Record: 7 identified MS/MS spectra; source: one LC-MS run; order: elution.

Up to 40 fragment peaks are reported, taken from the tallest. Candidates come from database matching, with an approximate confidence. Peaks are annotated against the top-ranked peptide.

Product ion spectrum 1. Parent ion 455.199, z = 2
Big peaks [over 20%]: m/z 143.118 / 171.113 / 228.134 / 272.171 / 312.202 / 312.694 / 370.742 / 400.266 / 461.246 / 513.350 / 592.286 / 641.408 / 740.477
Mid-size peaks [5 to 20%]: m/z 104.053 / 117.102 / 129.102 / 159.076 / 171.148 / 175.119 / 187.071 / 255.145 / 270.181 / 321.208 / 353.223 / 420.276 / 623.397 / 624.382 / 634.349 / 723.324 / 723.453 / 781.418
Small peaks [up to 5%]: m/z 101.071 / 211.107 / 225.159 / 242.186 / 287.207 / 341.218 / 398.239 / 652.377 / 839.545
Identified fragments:
m/z 101.071: Q immonium
m/z 104.053: M immonium
m/z 159.076: a2
m/z 175.119: y1
m/z 187.071: b2
m/z 461.246: y4
m/z 592.286: y5
m/z 723.324: y6
Leading candidate: DAMMSQAR
Assignment confidence: strong, 90%
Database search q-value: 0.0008
Precursor neutral mass: 908.383 Da

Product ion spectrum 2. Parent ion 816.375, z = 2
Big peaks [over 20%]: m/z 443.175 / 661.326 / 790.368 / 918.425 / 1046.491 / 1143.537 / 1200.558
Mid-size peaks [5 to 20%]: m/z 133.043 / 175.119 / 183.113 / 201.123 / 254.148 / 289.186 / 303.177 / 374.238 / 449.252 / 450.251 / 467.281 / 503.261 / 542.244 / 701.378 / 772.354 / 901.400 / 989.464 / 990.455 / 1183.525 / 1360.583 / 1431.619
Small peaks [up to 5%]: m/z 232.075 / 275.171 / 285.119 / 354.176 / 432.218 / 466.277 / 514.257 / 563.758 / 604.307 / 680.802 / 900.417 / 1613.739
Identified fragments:
m/z 133.043: C(cam) immonium
m/z 175.119: y1
m/z 183.113: b2-H2O
m/z 201.123: b2
m/z 232.075: int. AC[+57.0215]
m/z 254.148: b3-H2O
m/z 303.177: y2
m/z 354.176: int. PGAQ
m/z 432.218: y3
m/z 503.261: y4
m/z 563.758: y11-NH3^2+
m/z 604.307: y5
m/z 661.326: y6
m/z 680.802: y13^2+
m/z 772.354: y7-H2O
m/z 790.368: y7
m/z 900.417: y8-H2O
m/z 901.400: y8-NH3
m/z 918.425: y8
m/z 989.464: y9
m/z 1046.491: y10
m/z 1143.537: y11
m/z 1200.558: y12
m/z 1360.583: y13
m/z 1431.619: y14
Leading candidate: ISAC[+57.0215]GPGAQEGTAEQR
Assignment confidence: very strong, 99%
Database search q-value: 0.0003
Precursor neutral mass: 1630.735 Da

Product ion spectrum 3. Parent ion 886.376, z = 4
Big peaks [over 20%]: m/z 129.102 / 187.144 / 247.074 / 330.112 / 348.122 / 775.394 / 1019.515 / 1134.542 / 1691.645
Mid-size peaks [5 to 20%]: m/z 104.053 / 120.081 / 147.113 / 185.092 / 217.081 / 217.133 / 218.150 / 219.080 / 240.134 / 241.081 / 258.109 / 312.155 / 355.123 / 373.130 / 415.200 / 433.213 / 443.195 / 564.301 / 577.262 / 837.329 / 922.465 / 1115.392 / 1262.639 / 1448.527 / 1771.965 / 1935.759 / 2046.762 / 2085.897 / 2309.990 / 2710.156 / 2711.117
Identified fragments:
m/z 104.053: M immonium
m/z 120.081: F immonium
m/z 129.102: y1-H2O
m/z 147.113: y1
m/z 185.092: int. PS
m/z 217.081: int. DT
m/z 218.150: y2
m/z 219.080: a2
m/z 247.074: b2
m/z 258.109: int. QE
m/z 330.112: b3-H2O
m/z 348.122: b3
m/z 443.195: b4-H2O
m/z 564.301: y6
m/z 775.394: y8
m/z 922.465: y9
m/z 1019.515: y10
m/z 1134.542: y11
m/z 1262.639: y12
m/z 2085.897: y19
m/z 2309.990: y21
m/z 2710.156: y25
Leading candidate: MDTIQEDPSTDSHMDEDGFEKDPFPNSSTAAK
Assignment confidence: strong, 90%
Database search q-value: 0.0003
Precursor neutral mass: 3541.475 Da

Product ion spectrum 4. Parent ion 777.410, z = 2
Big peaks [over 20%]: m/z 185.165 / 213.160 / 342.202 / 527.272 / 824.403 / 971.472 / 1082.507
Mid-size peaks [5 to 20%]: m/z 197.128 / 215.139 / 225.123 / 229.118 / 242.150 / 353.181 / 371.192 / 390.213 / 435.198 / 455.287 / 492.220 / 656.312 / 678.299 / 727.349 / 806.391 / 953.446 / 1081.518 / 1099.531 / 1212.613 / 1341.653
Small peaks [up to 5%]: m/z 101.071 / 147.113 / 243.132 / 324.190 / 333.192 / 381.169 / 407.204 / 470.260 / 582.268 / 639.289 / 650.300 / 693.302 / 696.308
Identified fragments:
m/z 101.071: Q immonium
m/z 147.113: y1
m/z 185.165: a2
m/z 213.160: b2
m/z 215.139: int. EI-CO
m/z 225.123: int. EI-H2O
m/z 229.118: int. VE
m/z 242.150: int. IQ
m/z 243.132: int. EI
m/z 324.190: b3-H2O
m/z 333.192: y2
m/z 342.202: b3
m/z 353.181: int. EIQ-H2O
m/z 371.192: int. EIQ
m/z 381.169: int. HGW
m/z 390.213: y3
m/z 435.198: int. PAEH
m/z 455.287: b4
m/z 470.260: int. VEIQ
m/z 492.220: int. PAEHG
m/z 527.272: y4
m/z 639.289: y5-NH3
m/z 656.312: y5
m/z 678.299: int. PAEHGW
m/z 727.349: y6
m/z 806.391: y7-H2O
m/z 824.403: y7
m/z 971.472: y8
m/z 1081.518: y9-H2O
m/z 1082.507: y9-NH3
m/z 1099.531: y9
m/z 1212.613: y10
m/z 1341.653: y11
Leading candidate: LVEIQFPAEHGWK
Assignment confidence: very strong, 99%
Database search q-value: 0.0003
Precursor neutral mass: 1552.805 Da

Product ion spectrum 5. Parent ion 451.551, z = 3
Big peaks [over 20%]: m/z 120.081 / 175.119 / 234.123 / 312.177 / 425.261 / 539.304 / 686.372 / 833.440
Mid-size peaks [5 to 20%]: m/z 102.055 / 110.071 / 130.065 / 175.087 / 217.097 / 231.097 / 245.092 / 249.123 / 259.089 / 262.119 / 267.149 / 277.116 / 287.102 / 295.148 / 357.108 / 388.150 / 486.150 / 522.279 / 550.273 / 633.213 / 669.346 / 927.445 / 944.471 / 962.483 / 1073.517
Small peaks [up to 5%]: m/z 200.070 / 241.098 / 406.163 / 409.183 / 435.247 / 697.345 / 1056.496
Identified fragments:
m/z 102.055: E immonium
m/z 110.071: H immonium
m/z 120.081: F immonium
m/z 175.119: y1
m/z 234.123: a2
m/z 245.092: b2-NH3
m/z 249.123: int. FE-CO
m/z 262.119: b2
m/z 277.116: int. FE
m/z 295.148: y2-NH3
m/z 312.177: y2
m/z 388.150: int. FEE-H2O
m/z 406.163: int. FEE
m/z 425.261: y3
m/z 522.279: y4-NH3
m/z 539.304: y4
m/z 669.346: y5-NH3
m/z 686.372: y5
m/z 833.440: y6
m/z 944.471: y7-H2O
m/z 962.483: y7
m/z 1073.517: y8-H2O
Leading candidate: NFEEFFNLHR
Assignment confidence: very strong, 99%
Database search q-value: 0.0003
Precursor neutral mass: 1351.631 Da

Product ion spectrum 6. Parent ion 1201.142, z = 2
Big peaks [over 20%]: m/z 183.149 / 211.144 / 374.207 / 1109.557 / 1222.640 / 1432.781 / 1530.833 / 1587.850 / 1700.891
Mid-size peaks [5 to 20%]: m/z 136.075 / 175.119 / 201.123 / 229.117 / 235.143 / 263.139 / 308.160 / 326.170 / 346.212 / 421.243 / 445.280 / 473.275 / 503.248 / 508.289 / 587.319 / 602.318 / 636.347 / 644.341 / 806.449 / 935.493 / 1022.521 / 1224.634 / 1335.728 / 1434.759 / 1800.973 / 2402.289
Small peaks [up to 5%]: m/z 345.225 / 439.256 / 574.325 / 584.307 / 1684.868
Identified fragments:
m/z 136.075: Y immonium
m/z 175.119: y1
m/z 183.149: int. PL-CO
m/z 201.123: a2
m/z 211.144: int. PL
m/z 229.117: b2
m/z 235.143: int. YV-CO
m/z 263.139: int. YV
m/z 308.160: b3-H2O
m/z 326.170: b3
m/z 345.225: y3
m/z 374.207: int. PLY
m/z 421.243: b4-H2O
m/z 439.256: b4
m/z 473.275: int. VPLY
m/z 508.289: y4
m/z 574.325: a5
m/z 584.307: b5-H2O
m/z 587.319: int. PLYVN
m/z 602.318: b5
m/z 636.347: y5
m/z 644.341: int. PLYVNG
m/z 806.449: y7
m/z 935.493: y8
m/z 1022.521: y9
m/z 1109.557: y10
m/z 1222.640: y11
m/z 1335.728: y12
m/z 1432.781: y13
m/z 1700.891: y16
Leading candidate: EVPLYVNGPPIISSEAVQYAVR
Assignment confidence: very strong, 99%
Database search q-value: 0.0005
Precursor neutral mass: 2400.269 Da

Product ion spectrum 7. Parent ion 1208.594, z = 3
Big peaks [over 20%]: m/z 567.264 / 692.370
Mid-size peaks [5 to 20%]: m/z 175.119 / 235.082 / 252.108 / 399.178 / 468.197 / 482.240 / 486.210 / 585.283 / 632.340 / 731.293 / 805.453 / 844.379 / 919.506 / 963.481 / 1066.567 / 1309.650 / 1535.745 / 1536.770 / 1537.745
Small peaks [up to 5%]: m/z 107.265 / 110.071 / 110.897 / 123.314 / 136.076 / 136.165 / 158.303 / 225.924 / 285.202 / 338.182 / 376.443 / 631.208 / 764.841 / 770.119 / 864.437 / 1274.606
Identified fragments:
m/z 110.071: H immonium
m/z 136.076: Y immonium
m/z 175.119: y1
m/z 235.082: b2-NH3
m/z 252.108: b2
m/z 338.182: y2
m/z 399.178: b3
m/z 468.197: b4-H2O
m/z 482.240: y4
m/z 486.210: b4
m/z 567.264: b5-H2O
m/z 585.283: b5
m/z 692.370: y6
m/z 805.453: y7
m/z 864.437: b8-H2O
m/z 919.506: y8
m/z 1066.567: y9
m/z 1309.650: y11
m/z 1535.745: y13
Leading candidate: NHFSVPLSVYEGDTLLGTASPENEFNIPLGSYR
Assignment confidence: strong, 90%
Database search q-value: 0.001
Precursor neutral mass: 3622.760 Da

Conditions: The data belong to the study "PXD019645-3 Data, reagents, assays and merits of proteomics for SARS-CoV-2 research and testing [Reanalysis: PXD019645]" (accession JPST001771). The enzyme used for digestion was trypsin. The mass spectrometer used for acquisition was Orbitrap Fusion Lumos.